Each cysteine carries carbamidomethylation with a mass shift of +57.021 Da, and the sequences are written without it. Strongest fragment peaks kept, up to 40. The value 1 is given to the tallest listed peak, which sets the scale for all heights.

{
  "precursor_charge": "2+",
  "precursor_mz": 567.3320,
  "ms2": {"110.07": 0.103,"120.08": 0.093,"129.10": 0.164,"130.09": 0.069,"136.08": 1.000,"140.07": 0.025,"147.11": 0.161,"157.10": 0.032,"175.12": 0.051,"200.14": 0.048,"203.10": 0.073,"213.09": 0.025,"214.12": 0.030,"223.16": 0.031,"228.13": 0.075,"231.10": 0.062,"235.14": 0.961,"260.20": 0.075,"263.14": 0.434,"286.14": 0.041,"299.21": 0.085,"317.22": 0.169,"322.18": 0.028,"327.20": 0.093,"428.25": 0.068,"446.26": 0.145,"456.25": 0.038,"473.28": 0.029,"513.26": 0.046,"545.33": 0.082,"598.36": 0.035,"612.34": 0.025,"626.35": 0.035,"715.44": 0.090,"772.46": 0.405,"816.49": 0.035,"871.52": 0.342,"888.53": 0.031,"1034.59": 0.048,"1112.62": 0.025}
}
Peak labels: y1 +K = 147.11, y2 +I = 260.20, y3 +G = 317.22, y4 +E = 446.26, y5 +V = 545.33, y7 +GL = 715.44, y8 +G = 772.46, y9 +V = 871.52, y10 +Y = 1034.59, b2 +VY = 263.14, y1-H2O = 129.10, y1-NH3 = 130.09, y3-H2O = 299.21, y4-H2O = 428.25, a2 = 235.14, int(VG) = 157.10, int(VGG) = 214.12, int(GGL) = 228.13, int(VEG) = 286.14, int(VGGL) = 327.20, immonium Y = 136.08
Top hit: VYVGGLVEGIK (prob. 99%)
Modified residues: none | Elemental formula: C53H88N12O15 | Calculated mass: 1132.6492 Da | Explained intensity: 84% | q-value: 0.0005 | Neutral mass: 1132.649 Da

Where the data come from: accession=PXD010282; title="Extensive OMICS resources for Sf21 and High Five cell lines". The study's record names Spodoptera frugiperda and Trichoplusia ni. Digestion enzyme: trypsin. The software merged each recognised isotope cluster into one peak at charge 1.